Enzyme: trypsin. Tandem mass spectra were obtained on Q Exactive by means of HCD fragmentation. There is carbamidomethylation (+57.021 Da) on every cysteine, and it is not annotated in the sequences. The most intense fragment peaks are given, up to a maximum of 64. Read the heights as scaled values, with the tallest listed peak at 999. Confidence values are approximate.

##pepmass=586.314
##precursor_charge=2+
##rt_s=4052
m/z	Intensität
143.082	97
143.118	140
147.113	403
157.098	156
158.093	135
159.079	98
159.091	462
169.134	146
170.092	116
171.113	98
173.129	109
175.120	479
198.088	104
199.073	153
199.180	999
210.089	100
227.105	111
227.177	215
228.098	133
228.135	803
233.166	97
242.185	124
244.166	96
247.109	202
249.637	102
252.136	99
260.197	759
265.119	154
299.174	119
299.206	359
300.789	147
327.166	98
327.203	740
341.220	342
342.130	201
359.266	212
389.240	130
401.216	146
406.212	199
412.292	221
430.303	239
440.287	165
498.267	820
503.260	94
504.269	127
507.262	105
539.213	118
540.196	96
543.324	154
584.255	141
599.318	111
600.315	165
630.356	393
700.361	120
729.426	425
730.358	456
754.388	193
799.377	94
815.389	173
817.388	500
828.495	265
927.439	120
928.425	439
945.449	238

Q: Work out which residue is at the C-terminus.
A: K = lysine.

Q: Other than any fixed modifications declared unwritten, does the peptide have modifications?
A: No.

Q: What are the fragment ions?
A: 147.113 y1; 199.180 a2; 227.177 b2; 342.130 internal PED; 389.240 y3; 504.269 y4; 584.255 internal PEDLE; 730.358 y6; 799.377 y7-H2O; 817.388 y7; 927.439 y8-H2O; 928.425 y8-NH3; 945.449 y8

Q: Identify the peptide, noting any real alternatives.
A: LIQSPEDLEK (very high, 98%)
Likely interfering peptide: KYGGPPPGWDTTPPER/3 at m/z 585.62, with 175.120 y1; 401.216 y3; 406.212 b4; 498.267 y4; 503.260 b5; 599.318 y5; 600.315 b6; 700.361 y6; 754.388 b8; 815.389 y7